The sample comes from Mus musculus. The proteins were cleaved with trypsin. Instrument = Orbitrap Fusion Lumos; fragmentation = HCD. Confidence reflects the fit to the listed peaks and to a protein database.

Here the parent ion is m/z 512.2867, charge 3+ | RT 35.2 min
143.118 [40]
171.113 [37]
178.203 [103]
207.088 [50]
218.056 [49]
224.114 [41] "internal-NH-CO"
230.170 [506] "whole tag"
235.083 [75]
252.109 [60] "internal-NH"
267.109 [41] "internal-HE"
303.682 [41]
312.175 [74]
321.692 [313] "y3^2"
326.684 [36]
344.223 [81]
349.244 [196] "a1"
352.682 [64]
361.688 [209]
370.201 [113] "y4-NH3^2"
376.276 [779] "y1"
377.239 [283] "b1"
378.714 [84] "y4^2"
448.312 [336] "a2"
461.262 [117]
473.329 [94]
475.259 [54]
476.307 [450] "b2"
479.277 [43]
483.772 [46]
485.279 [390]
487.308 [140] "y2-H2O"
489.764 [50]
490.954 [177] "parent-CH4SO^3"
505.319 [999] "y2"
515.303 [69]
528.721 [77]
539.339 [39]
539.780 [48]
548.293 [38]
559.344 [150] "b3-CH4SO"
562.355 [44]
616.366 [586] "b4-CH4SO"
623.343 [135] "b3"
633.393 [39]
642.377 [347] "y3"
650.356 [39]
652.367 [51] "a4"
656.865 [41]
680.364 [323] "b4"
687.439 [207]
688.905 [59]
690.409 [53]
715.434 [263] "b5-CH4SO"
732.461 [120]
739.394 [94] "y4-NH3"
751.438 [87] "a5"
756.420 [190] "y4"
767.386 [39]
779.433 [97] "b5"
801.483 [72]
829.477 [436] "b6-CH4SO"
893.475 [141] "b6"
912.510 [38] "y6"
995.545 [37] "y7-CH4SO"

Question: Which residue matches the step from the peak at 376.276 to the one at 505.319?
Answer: The residue mass of glutamate (E) is 129.043, which matches the gap of 129.043.

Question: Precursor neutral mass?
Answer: The expression (m/z − 1.00728) × 3 evaluates to 1533.838 Da.

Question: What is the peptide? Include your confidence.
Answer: (tmt)-FVM(ox)GVNHEK(tmt)
How sure: confident, 99%

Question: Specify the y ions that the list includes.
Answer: y1, y2, y3, y4 and y6.

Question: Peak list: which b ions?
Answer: b1, b2, b3, b4, b5 and b6.